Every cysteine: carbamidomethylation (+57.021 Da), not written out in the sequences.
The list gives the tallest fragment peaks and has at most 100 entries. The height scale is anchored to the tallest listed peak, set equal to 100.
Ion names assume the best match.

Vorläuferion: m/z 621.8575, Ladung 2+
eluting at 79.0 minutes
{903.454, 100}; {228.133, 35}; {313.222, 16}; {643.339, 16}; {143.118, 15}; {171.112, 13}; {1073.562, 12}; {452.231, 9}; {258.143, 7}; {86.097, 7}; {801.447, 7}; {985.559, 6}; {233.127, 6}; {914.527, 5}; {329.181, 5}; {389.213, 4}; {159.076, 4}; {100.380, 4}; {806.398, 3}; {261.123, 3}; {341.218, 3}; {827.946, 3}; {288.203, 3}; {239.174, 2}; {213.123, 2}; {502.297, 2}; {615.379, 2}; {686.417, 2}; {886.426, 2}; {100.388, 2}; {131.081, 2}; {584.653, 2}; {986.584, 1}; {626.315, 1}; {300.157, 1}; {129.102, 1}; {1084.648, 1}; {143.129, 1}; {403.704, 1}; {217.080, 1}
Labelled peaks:
m/z 389.21: y3
m/z 502.30: y4
m/z 615.38: y5
m/z 686.42: y6
m/z 801.45: y7
m/z 914.53: y8
m/z 985.56: y9
m/z 159.08: b2
m/z 258.14: b3
m/z 329.18: b4
m/z 129.10: y1-H2O
m/z 131.08: a2
m/z 86.10: imm(L/I)
First choice: SAVAIDAIINQK (prob. 0.99)
Modifications: none; Chemical formula: C54H95N15O18; Calculated mass: 1241.6980 Da; Explained intensity: 17%; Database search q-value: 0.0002; Protein match: ATP synthase subunit alpha (atpA, A0A9E4U4D2); Residues: 176-187; Order taken from the database: S1-A2, N10-K12

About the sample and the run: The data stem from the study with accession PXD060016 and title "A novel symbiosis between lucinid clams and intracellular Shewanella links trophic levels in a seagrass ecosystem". Experimental condition: organism: Loripes orbiculatus with symbionts (Candidatus Thiodiazotropha taylori, Shewanella sp.); material: gill tissue; setting: intertidal seagrass sediment. Digestion of the proteins employed trypsin. MS2 spectra: HCD, acquired on Q Exactive HF.